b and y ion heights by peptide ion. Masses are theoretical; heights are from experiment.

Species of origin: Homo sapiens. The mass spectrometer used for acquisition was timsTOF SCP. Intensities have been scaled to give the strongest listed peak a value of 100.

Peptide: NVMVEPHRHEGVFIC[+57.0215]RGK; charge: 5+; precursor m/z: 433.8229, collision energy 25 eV
317.179 94 y5^2
360.235 39 y3
390.713 100 y6^2
482.245 88 b8^2
520.266 26 y4
633.350 27 y5
748.389 37 y12^2
780.419 45 y6
796.915 32 y13^2
936.508 43 y8

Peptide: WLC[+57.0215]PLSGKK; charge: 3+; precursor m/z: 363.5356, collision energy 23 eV
275.208 68 y2
300.171 73 b2
419.261 95 y4
460.201 100 b3
629.398 81 y6
789.429 24 y7

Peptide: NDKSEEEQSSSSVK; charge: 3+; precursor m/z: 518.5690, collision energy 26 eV
507.277 62 y5
574.247 52 b5
594.309 100 y6
722.368 60 y7
832.332 25 b7

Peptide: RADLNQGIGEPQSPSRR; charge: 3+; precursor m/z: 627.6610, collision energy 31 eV
343.172 32 b3
414.228 100 y7^2
418.252 38 y3
456.257 92 b4
570.299 56 b5
602.337 83 y5
755.379 57 b7
827.448 63 y7
862.937 62 y16^2
925.485 32 b9
1054.528 52 b10

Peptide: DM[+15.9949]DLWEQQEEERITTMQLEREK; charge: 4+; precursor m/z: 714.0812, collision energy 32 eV
263.070 41 b2
378.097 100 b3
401.725 92 y6^2
432.257 47 y3
491.181 73 b4
561.299 53 y4
674.383 63 y5
677.260 33 b5
806.303 47 b6
933.482 45 y7
960.478 47 y15^2
1089.029 59 y17^2

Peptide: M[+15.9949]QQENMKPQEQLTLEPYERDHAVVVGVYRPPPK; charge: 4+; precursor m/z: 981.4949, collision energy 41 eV
276.101 62 b2
404.160 64 b3
438.271 49 y4
506.801 66 y9^2
533.202 61 b4
751.342 73 b12^2
757.436 43 y6
778.286 44 b6
906.381 16 b7
913.525 32 y8
971.456 100 b16^2
1111.662 42 y10

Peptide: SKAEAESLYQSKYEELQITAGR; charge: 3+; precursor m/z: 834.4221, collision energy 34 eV
404.225 63 y4
408.709 75 b8^2
487.251 100 b5
517.309 80 y5
590.304 57 y10^2
616.294 72 b6
645.368 53 y6
654.351 79 y11^2
758.452 55 y7
761.897 60 y13^2
807.886 72 b14^2
816.410 14 b8
887.495 47 y8
899.970 47 y15^2
928.949 78 b16^2
992.979 34 b17^2
1016.537 41 y9
1043.526 85 y18^2
1143.566 84 y20^2

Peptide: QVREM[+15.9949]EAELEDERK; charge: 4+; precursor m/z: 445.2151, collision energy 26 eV
303.214 67 y2
338.667 64 y5^2
395.182 44 b6^2
395.209 99 y6^2
432.257 61 y3
495.221 56 b8^2
513.278 58 b4
547.283 100 y4
660.313 50 b5
676.326 31 y5
789.356 36 b6
789.410 54 y6
816.370 58 b13^2
860.393 21 b7
918.453 58 y7
989.436 18 b8